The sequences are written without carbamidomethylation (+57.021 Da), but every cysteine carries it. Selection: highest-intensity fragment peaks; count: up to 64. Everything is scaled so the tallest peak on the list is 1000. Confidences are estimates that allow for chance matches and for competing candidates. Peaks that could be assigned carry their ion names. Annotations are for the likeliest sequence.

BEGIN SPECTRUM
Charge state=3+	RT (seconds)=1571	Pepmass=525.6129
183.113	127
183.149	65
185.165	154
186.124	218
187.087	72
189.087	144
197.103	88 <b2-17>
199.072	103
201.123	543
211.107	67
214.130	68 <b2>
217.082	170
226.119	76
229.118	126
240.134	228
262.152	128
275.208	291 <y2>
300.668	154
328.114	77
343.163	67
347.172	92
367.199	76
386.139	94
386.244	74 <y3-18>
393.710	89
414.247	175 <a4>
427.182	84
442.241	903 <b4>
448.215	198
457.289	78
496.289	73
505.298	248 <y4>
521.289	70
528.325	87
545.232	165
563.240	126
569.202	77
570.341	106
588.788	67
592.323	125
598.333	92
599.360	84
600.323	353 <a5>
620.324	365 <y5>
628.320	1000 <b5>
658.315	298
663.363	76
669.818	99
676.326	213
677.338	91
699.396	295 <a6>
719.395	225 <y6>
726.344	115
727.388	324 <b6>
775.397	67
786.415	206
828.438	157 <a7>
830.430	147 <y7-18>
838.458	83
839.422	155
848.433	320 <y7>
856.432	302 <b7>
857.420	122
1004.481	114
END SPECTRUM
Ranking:
* GRVEWVEVDTEKK (confident, 99%)
Mass error: +4.3 ppm; Intensity explained: 47%; Neutral mass: 1573.817 Da; Order not shown by the fragments: G1-R2, V3-E4, T10-E11

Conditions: Protease for the digest: trypsin. Fragmentation by HCD; spectra measured on Q Exactive.